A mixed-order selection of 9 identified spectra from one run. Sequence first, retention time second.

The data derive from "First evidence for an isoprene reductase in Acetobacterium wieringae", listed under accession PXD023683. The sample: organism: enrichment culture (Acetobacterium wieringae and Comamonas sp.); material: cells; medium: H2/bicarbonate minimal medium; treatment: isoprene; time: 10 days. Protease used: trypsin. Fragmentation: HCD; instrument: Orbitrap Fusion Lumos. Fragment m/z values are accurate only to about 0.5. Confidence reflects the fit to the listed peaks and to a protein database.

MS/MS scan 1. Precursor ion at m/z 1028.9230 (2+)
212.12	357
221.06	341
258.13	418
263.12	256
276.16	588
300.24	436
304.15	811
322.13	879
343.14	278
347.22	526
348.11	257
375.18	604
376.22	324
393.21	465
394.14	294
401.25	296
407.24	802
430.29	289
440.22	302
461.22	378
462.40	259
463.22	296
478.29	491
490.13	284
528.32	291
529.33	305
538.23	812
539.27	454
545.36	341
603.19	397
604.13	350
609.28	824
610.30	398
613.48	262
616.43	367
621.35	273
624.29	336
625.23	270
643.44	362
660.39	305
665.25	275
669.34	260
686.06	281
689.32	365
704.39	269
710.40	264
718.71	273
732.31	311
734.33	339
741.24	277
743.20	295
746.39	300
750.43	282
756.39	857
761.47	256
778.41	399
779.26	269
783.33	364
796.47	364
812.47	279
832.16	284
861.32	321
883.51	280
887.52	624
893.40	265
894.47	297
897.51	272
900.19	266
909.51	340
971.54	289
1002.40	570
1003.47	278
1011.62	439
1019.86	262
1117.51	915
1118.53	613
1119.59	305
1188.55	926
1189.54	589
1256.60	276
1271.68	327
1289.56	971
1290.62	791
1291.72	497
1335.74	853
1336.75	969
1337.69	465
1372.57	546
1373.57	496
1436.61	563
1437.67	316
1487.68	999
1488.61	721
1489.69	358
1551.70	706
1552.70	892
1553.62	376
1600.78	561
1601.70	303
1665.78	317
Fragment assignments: [(276.16, "y(2)"), (407.24, "y(3)"), (538.23, "y(4)"), (609.28, "y(5)"), (756.39, "y(6)"), (887.52, "y(7)"), (1002.40, "y(8)"), (1117.51, "y(9)"), (1188.55, "y(10)"), (1289.56, "y(11)"), (1436.61, "y(12)"), (718.71, "y(12)^2"), (1551.70, "y(13)"), (221.06, "b(2)"), (322.13, "b(3)"), (393.21, "b(4)"), (621.35, "b(6)"), (304.15, "b(3)-18"), (375.18, "b(4)-18"), (750.43, "b(7)-18"), (1019.86, "precursor-18^2"), (610.30, "y(5) M+1"), (1003.47, "y(8) M+1"), (1118.53, "y(9) M+1"), (1189.54, "y(10) M+1"), (1290.62, "y(11) M+1"), (1437.67, "y(12) M+1")]
Sequence: YGTALDM(ox)TADDMFAMMEK
P(correct): 99%
Competing matches: none close
Retention time: 41.3 min

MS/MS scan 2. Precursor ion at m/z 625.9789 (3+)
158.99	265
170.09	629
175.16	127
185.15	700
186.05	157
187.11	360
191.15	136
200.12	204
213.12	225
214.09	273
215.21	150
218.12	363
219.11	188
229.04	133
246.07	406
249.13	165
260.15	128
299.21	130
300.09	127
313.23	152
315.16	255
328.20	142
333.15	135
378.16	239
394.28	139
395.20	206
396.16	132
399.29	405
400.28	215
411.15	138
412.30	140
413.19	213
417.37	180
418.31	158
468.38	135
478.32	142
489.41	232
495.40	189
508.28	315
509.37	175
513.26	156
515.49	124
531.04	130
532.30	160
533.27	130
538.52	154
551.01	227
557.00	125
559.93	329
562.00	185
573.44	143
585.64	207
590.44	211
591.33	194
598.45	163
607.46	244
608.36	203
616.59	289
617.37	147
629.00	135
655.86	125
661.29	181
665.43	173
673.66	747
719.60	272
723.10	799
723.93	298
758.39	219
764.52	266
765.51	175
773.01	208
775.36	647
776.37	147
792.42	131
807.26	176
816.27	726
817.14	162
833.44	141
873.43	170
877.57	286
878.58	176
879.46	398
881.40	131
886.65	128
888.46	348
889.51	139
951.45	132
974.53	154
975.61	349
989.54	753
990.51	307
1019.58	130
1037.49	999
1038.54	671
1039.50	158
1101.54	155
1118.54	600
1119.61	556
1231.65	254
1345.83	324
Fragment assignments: [(417.37, "y(3)"), (532.30, "y(4)"), (661.29, "y(5)"), (775.36, "y(6)"), (888.46, "y(7)"), (989.54, "y(8)"), (495.40, "y(8)^2"), (1118.54, "y(9)"), (559.93, "y(9)^2"), (1231.65, "y(10)"), (616.59, "y(10)^2"), (673.66, "y(11)^2"), (723.10, "y(12)^2"), (816.27, "y(14)^2"), (881.40, "y(15)^2"), (246.07, "b(2)"), (333.15, "b(3)"), (758.39, "b(7)"), (1101.54, "b(10)"), (399.29, "y(3)-18"), (229.04, "b(2)-17"), (513.26, "b(5)-18"), (218.12, "a(2)"), (776.37, "y(6) M+1"), (889.51, "y(7) M+1"), (990.51, "y(8) M+1")]
Sequence: NMSVVNIETINEDNRK
P(correct): 99%
Competing matches: none close
Retention time: 31.5 min

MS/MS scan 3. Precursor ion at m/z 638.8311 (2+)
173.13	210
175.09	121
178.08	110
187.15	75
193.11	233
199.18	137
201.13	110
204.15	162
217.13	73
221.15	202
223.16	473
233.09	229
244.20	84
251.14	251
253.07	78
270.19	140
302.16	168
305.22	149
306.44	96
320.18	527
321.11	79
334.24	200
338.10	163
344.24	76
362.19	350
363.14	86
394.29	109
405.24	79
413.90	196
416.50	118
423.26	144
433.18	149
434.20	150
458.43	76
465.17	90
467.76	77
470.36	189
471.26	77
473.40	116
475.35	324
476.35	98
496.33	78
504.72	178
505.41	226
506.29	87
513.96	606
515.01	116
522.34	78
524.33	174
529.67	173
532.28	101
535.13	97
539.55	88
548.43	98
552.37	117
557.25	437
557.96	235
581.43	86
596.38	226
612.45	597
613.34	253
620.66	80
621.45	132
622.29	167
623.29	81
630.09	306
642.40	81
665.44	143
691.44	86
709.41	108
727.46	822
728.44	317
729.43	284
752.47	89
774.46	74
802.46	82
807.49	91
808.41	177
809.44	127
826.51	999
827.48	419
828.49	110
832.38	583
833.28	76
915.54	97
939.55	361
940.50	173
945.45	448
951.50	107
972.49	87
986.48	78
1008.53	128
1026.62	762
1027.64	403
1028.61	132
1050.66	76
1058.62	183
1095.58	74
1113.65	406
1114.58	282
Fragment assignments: [(204.15, "y(2)"), (305.22, "y(3)"), (362.19, "y(4)"), (475.35, "y(5)"), (612.45, "y(6)"), (727.46, "y(7)"), (826.51, "y(8)"), (413.90, "y(8)^2"), (939.55, "y(9)"), (470.36, "y(9)^2"), (1026.62, "y(10)"), (513.96, "y(10)^2"), (1113.65, "y(11)"), (251.14, "b(2)"), (338.10, "b(3)"), (665.44, "b(6)"), (802.46, "b(7)"), (915.54, "b(8)"), (972.49, "b(9)"), (187.15, "y(2)-17"), (344.24, "y(4)-18"), (709.41, "y(7)-18"), (1095.58, "y(11)-18"), (233.09, "b(2)-18"), (320.18, "b(3)-18"), (433.18, "b(4)-18"), (532.28, "b(5)-18"), (223.16, "a(2)"), (423.26, "a(4)"), (522.34, "a(5)"), (774.46, "a(7)"), (630.09, "precursor-18^2"), (363.14, "y(4) M+1"), (476.35, "y(5) M+1"), (613.34, "y(6) M+1"), (728.44, "y(7) M+1"), (827.48, "y(8) M+1"), (940.50, "y(9) M+1"), (1027.64, "y(10) M+1"), (1114.58, "y(11) M+1")]
Sequence: YSSLVDHLGTGK
P(correct): 99%
Competing matches: none close
Retention time: 28.9 min

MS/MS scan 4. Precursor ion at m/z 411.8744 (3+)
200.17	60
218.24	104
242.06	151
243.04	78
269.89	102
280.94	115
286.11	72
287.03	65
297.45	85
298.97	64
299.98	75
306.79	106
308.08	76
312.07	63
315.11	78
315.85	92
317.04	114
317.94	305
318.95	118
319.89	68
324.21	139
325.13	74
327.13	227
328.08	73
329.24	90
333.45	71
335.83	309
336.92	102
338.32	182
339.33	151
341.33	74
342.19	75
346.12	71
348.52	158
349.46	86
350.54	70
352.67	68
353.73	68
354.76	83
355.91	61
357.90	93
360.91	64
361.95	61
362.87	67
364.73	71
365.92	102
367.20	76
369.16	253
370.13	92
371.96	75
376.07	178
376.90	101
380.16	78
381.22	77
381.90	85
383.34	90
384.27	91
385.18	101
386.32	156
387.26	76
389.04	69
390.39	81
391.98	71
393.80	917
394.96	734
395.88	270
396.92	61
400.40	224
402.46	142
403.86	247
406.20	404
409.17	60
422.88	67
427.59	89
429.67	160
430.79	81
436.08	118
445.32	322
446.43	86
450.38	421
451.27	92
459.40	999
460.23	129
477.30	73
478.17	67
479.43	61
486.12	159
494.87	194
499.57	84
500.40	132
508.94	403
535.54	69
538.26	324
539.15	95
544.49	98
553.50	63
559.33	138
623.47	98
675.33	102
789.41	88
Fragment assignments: [(218.24, "y(2)"), (445.32, "y(4)"), (559.33, "y(5)"), (286.11, "b(2)"), (538.26, "b(4)"), (675.33, "b(5)"), (338.32, "b(5)^2"), (789.41, "b(6)"), (459.40, "b(7)^2"), (508.94, "b(8)^2"), (450.38, "b(7)-18^2"), (317.04, "y(3) or y(8)^3"), (446.43, "y(4) M+1"), (539.15, "b(4) M+1")]
Sequence: ERHDHNQVAK
P(correct): 99%
Competing matches: none close
Retention time: 17.0 min

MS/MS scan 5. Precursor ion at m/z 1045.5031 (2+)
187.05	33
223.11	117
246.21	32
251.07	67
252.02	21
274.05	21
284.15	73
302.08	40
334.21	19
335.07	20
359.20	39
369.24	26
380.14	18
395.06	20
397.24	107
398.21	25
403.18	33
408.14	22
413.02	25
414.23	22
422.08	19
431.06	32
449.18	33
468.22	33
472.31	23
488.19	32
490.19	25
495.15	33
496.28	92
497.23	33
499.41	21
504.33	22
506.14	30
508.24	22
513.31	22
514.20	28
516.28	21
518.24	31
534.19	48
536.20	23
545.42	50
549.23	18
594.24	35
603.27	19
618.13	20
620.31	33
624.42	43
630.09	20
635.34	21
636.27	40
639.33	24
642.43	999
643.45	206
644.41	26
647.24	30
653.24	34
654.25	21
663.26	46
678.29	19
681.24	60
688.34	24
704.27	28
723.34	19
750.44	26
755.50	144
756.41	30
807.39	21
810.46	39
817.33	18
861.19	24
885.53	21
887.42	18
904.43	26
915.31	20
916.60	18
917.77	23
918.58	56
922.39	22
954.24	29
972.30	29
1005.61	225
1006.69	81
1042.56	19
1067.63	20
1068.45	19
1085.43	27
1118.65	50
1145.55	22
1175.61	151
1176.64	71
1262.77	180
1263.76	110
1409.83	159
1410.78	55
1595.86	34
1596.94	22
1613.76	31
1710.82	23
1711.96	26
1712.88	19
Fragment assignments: [(246.21, "y(2)"), (359.20, "y(3)"), (545.42, "y(5)"), (642.43, "y(6)"), (755.50, "y(7)"), (918.58, "y(8)"), (1005.61, "y(9)"), (1118.65, "y(10)"), (1175.61, "y(11)"), (1262.77, "y(12)"), (1409.83, "y(13)"), (1595.86, "y(15)"), (1710.82, "y(16)"), (251.07, "b(2)"), (495.15, "b(4)"), (681.24, "b(6)"), (1085.43, "b(10)"), (624.42, "y(6)-18"), (534.19, "b(5)-18"), (663.26, "b(6)-18"), (810.46, "b(7)-18"), (223.11, "a(2)"), (653.24, "a(6)"), (643.45, "y(6) M+1"), (756.41, "y(7) M+1"), (1006.69, "y(9) M+1"), (1176.64, "y(11) M+1"), (1263.76, "y(12) M+1"), (1410.78, "y(13) M+1"), (1596.94, "y(15) M+1"), (1711.96, "y(16) M+1")]
Sequence: SYEDGEFSGLSYIPGEIVK
P(correct): 99%
Competing matches: none close
Retention time: 38.9 min

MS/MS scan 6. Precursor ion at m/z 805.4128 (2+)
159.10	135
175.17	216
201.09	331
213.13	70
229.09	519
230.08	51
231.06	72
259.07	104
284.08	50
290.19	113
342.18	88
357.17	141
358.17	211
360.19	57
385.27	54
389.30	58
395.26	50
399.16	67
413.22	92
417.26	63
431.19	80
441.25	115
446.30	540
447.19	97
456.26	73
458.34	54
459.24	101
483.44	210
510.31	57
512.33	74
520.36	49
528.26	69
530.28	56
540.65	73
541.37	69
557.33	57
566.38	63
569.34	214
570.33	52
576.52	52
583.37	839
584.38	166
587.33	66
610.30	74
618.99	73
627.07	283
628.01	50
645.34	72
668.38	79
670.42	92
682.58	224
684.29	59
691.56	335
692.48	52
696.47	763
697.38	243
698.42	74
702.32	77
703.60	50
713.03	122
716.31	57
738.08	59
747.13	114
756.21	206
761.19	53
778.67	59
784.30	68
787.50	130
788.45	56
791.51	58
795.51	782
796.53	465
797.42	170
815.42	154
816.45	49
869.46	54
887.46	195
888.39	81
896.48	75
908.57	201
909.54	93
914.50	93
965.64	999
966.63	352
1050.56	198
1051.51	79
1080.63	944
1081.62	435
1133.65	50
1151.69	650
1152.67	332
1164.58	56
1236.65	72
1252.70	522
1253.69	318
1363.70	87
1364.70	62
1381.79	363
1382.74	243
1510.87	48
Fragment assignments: [(175.17, "y(1)"), (290.19, "y(2)"), (389.30, "y(3)"), (446.30, "y(4)"), (583.37, "y(5)"), (696.47, "y(6)"), (795.51, "y(7)"), (908.57, "y(8)"), (965.64, "y(9)"), (483.44, "y(9)^2"), (1080.63, "y(10)"), (1151.69, "y(11)"), (576.52, "y(11)^2"), (1252.70, "y(12)"), (627.07, "y(12)^2"), (1381.79, "y(13)"), (691.56, "y(13)^2"), (1510.87, "y(14)"), (756.21, "y(14)^2"), (229.09, "b(2)"), (358.17, "b(3)"), (459.24, "b(4)"), (530.28, "b(5)"), (645.34, "b(6)"), (702.32, "b(7)"), (815.42, "b(8)"), (914.50, "b(9)"), (1164.58, "b(11)"), (566.38, "y(5)-17"), (1133.65, "y(11)-18"), (1363.70, "y(13)-18"), (682.58, "y(13)-18^2"), (747.13, "y(14)-18^2"), (441.25, "b(4)-18"), (512.33, "b(5)-18"), (684.29, "b(7)-18"), (896.48, "b(9)-18"), (201.09, "a(2)"), (431.19, "a(4)"), (447.19, "y(4) M+1"), (584.38, "y(5) M+1"), (697.38, "y(6) M+1"), (816.45, "b(8) M+1"), (909.54, "y(8) M+1"), (966.63, "y(9) M+1"), (1081.62, "y(10) M+1"), (1152.67, "y(11) M+1"), (1253.69, "y(12) M+1"), (1382.74, "y(13) M+1")]
Sequence: VEETADGLVIHGVDR
P(correct): 99%
Competing matches: none close
Retention time: 30.2 min

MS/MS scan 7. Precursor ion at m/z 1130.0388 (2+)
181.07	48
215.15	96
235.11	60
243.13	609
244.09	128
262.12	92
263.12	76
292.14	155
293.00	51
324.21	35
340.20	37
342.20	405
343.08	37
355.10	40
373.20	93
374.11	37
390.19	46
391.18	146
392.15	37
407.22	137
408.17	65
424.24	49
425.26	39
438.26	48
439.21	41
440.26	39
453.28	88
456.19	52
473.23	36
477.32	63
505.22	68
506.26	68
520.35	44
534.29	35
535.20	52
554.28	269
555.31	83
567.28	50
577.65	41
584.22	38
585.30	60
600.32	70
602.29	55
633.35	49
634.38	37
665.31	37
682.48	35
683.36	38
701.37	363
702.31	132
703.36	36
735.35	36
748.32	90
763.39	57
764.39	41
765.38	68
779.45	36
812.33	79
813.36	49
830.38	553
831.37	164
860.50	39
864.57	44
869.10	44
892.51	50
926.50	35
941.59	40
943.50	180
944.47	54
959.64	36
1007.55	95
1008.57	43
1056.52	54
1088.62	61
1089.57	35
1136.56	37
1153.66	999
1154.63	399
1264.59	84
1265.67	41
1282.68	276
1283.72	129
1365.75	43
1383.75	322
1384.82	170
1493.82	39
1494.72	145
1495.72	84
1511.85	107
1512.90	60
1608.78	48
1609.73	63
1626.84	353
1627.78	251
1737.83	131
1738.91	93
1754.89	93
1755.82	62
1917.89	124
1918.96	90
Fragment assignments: [(262.12, "y(2)"), (391.18, "y(3)"), (554.28, "y(4)"), (701.37, "y(5)"), (830.38, "y(6)"), (943.50, "y(7)"), (1056.52, "y(8)"), (1153.66, "y(9)"), (1282.68, "y(10)"), (1383.75, "y(11)"), (1511.85, "y(12)"), (1626.84, "y(13)"), (1754.89, "y(14)"), (1917.89, "y(15)"), (243.13, "b(2)"), (342.20, "b(3)"), (505.22, "b(4)"), (633.35, "b(5)"), (748.32, "b(6)"), (373.20, "y(3)-18"), (812.33, "y(6)-18"), (926.50, "y(7)-17"), (1136.56, "y(9)-17"), (1264.59, "y(10)-18"), (1365.75, "y(11)-18"), (1493.82, "y(12)-18"), (1494.72, "y(12)-17"), (1608.78, "y(13)-18"), (1609.73, "y(13)-17"), (1737.83, "y(14)-17"), (324.21, "b(3)-18"), (1088.62, "b(9)-18"), (215.15, "a(2)"), (477.32, "a(4)"), (392.15, "y(3) M+1"), (555.31, "y(4) M+1"), (702.31, "y(5) M+1"), (831.37, "y(6) M+1"), (944.47, "y(7) M+1"), (1154.63, "y(9) M+1"), (1283.72, "y(10) M+1"), (1384.82, "y(11) M+1"), (1495.72, "y(12)-17 M+1"), (1512.90, "y(12) M+1"), (1627.78, "y(13) M+1"), (1738.91, "y(14)-17 M+1"), (1755.82, "y(14) M+1"), (1918.96, "y(15) M+1")]
Sequence: IEVYQDQTEPLIEFYEDK
P(correct): 99%
Competing matches: none close
Retention time: 38.9 min

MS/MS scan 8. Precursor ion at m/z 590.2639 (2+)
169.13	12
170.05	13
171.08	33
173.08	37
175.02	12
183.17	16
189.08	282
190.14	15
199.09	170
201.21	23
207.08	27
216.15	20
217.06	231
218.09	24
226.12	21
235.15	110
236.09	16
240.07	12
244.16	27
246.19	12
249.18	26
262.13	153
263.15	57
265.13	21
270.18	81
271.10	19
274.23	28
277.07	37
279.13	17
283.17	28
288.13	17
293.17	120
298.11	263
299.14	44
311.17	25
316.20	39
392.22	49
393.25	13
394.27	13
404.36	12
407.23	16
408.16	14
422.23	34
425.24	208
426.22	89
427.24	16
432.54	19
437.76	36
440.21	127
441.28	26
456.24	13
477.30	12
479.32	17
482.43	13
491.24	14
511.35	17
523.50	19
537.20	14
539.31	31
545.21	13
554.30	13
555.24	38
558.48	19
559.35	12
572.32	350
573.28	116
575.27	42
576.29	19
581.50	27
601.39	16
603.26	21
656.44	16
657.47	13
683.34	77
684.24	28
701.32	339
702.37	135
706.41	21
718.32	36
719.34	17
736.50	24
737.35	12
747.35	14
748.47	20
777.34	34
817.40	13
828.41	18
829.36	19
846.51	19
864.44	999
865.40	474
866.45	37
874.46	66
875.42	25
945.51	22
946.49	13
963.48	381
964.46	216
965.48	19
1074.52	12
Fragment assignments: [(262.13, "y(2)"), (425.24, "y(3)"), (572.32, "y(4)"), (701.32, "y(5)"), (864.44, "y(6)"), (963.48, "y(7)"), (217.06, "b(2)"), (316.20, "b(3)"), (244.16, "y(2)-18"), (555.24, "y(4)-17"), (683.34, "y(5)-18"), (945.51, "y(7)-18"), (199.09, "b(2)-18"), (298.11, "b(3)-18"), (189.08, "a(2)"), (573.28, "y(4) M+1"), (702.37, "y(5) M+1"), (865.40, "y(6) M+1"), (964.46, "y(7) M+1")]
Sequence: DTVYEFYDK
P(correct): 99%
Competing matches: none close
Retention time: 31.8 min

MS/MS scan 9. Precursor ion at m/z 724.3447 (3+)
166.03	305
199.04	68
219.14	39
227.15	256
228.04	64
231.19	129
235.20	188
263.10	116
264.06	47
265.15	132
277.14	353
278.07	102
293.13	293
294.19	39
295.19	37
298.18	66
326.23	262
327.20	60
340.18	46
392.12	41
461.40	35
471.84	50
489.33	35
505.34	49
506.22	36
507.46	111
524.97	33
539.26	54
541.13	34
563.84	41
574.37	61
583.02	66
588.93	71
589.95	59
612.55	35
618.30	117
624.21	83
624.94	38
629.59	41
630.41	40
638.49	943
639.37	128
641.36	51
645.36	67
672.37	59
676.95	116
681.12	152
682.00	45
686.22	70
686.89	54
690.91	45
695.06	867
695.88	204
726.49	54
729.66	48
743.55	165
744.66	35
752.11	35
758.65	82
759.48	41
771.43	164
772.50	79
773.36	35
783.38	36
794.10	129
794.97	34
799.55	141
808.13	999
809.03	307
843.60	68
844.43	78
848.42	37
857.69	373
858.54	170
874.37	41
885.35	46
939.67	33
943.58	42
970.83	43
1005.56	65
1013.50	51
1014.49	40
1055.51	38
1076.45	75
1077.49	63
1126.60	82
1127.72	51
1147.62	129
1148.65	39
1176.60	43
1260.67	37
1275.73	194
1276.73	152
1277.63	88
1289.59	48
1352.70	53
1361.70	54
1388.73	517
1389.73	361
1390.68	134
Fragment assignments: [(166.03, "y(1)"), (783.38, "y(6)"), (263.10, "b(2)"), (505.34, "b(5)"), (771.43, "b(7)"), (1005.56, "b(9)"), (1076.45, "b(10)"), (1147.62, "b(11)"), (574.37, "b(11)^2"), (1275.73, "b(12)"), (638.49, "b(12)^2"), (1388.73, "b(13)"), (695.06, "b(13)^2"), (743.55, "b(14)^2"), (808.13, "b(15)^2"), (857.69, "b(16)^2"), (277.14, "y(2)-18"), (235.20, "a(2)"), (772.50, "b(7) M+1"), (1077.49, "b(10) M+1"), (1276.73, "b(12) M+1"), (1389.73, "b(13) M+1")]
Sequence: VYAGNEHPHAAQLPEVYEF
P(correct): 99%
Competing matches: none close
Retention time: 34.5 min